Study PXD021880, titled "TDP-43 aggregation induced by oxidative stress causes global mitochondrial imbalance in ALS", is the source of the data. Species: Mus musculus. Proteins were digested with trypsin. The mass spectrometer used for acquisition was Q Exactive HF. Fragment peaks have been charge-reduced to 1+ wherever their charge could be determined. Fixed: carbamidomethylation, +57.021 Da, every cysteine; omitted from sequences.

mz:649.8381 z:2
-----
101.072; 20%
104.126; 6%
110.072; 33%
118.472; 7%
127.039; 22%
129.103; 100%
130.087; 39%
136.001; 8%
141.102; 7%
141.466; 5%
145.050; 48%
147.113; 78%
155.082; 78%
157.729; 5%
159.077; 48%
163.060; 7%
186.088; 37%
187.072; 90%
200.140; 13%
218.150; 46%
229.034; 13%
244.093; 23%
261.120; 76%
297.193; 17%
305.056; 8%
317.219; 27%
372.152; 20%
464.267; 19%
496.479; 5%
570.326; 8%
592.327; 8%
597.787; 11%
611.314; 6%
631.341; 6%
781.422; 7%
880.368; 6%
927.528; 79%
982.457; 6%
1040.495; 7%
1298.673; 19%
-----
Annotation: 147.113 is y1, 218.150 is y2, 317.219 is y3, 631.341 is y6, 927.528 is y9, 464.267 is y9^2, 592.327 is y12^2, 187.072 is b2, 244.093 is b3, 372.152 is b4, 982.457 is b10, 129.103 is y1-H2O, 130.087 is y1-NH3, 200.140 is y2-H2O, 159.077 is a2, 1298.673 is parent, 186.088 is internal GQ, 297.193 is internal PAK, 611.314 is internal PAKQAD, 101.072 is Q immonium
Putative peptide: DAGQPAKQADVAK (0.99)
Modified residues: none; Chemical formula: C54H91N17O20; Bond coverage: 8 of 12; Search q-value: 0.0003; Taxon: Mus musculus; Measured neutral mass: 1297.662 Da; Stretches of unproven order: P5-K7, Q8-D10